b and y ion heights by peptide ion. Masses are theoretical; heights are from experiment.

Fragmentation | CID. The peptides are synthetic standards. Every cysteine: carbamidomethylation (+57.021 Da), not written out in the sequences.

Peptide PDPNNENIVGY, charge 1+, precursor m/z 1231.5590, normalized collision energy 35
424.183:4[b4] 538.226:8[b5]
667.268:42[b6] 694.341:1[y6]
781.311:51[b7] 808.384:4[y7]
894.395:75[b8] 993.464:86[b9]
1019.479:100[y9] 1050.485:24[b10]
1134.506:2[y10]

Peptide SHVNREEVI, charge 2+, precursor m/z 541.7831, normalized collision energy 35
225.098:15[b2] 231.170:3[y2]
324.167:7[b3] 362.180:2[b6 2+]
426.702:37[b7 2+] 438.210:1[b4]
476.236:100[b8 2+] 498.267:4[y8 2+]
594.311:1[b5] 645.357:2[y5]
723.353:2[b6] 759.400:12[y6]
852.396:11[b7] 858.468:20[y7]
951.464:4[b8]

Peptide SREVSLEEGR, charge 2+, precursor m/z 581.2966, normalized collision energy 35
175.119:5[y1] 232.140:60[y2]
244.140:8[b2] 345.674:4[y6 2+]
361.183:44[y3] 373.183:7[b3]
472.251:10[b4] 490.226:11[y4]
537.781:4[y9 2+] 559.283:14[b5]
603.310:9[y5] 672.367:19[b6]
690.342:38[y6] 789.410:27[y7]
801.410:74[b7] 918.453:39[y8]
930.453:100[b8] 987.474:18[b9]

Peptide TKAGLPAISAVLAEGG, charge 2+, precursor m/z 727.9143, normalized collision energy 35
230.150:5[b2] 262.103:8[y3]
301.187:1[b3] 333.140:12[y4]
358.208:2[b4] 446.225:23[y5]
471.293:76[b5] 505.306:3[b11 2+]
545.293:12[y6] 561.848:6[b12 2+]
568.345:6[b6] 597.366:10[b13 2+]
616.330:10[y7] 639.382:18[b7]
661.888:52[b14 2+] 690.398:43[b15 2+]
703.362:50[y8] 752.466:91[b8]
816.446:10[y9] 839.499:16[b9]
887.483:1[y10] 910.536:20[b10]
984.536:100[y11] 1009.604:69[b11]
1097.620:4[y12] 1122.688:65[b12]
1154.642:3[y13] 1193.725:54[b13]
1225.679:16[y14]